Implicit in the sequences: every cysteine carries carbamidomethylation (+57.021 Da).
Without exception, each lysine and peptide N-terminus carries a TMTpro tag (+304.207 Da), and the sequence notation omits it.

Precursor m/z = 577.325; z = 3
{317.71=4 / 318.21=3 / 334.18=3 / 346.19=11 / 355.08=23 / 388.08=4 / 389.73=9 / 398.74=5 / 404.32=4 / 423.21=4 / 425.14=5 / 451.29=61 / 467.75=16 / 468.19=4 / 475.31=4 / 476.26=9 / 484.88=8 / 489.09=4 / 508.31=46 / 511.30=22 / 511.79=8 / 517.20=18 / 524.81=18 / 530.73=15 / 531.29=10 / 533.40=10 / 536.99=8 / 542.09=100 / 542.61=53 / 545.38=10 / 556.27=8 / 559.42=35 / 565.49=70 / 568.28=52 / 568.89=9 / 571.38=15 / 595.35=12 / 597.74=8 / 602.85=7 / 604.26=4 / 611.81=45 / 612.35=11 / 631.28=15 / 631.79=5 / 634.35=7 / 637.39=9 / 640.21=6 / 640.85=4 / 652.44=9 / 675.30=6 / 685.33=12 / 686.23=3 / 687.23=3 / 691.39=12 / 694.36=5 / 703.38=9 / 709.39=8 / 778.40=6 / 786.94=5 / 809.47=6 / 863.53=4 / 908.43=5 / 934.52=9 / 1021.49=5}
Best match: VLSGSDASGGSGK
Confidence: confident
Modifications: only the fixed ones | Chemical formula: C60[13C]14H126N16[15N]4O26 | Share of listed intensity explained: 46% | Backbone bonds with an ion: 10 of 12 | Protein: Putative lipoprotein (KY5_4872, A0A291QDK6) | Position in protein: 139-151 | Protein's organism: Streptomyces formicae | Neutral mass: 1728.953 Da | Order not shown by the fragments: G4-D6
Annotation: 451.29 y1; 508.31 y2; 595.35 y3; 652.44 y4; 709.39 y5; 398.74 y6^2; 404.32 b1; 517.20 b2; 604.26 b3; 863.53 b6; 934.52 b7; 467.75 b7^2; 1021.49 b8; 511.30 b8^2; 568.28 b10^2; 611.81 b11^2; 634.35 y4-H2O; 691.39 y5-H2O; 389.73 y6-H2O^2; 530.73 b9-H2O^2; 559.42 b10-H2O^2; 631.28 b12-H2O^2; 571.38 prec-H2O^3

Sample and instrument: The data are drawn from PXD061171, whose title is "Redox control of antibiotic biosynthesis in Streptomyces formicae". The sample comes from Streptomyces formicae. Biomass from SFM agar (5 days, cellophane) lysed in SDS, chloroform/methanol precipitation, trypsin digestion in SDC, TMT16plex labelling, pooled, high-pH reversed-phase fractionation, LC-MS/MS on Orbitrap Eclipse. Experimental condition: material: whole-cell biomass; medium: SFM agar; time: 5 days growth. Proteins were proteolysed with trypsin. Precursors were fragmented using CID; instrument: Orbitrap Eclipse. Expect fragment mass errors of up to 0.5 m/z.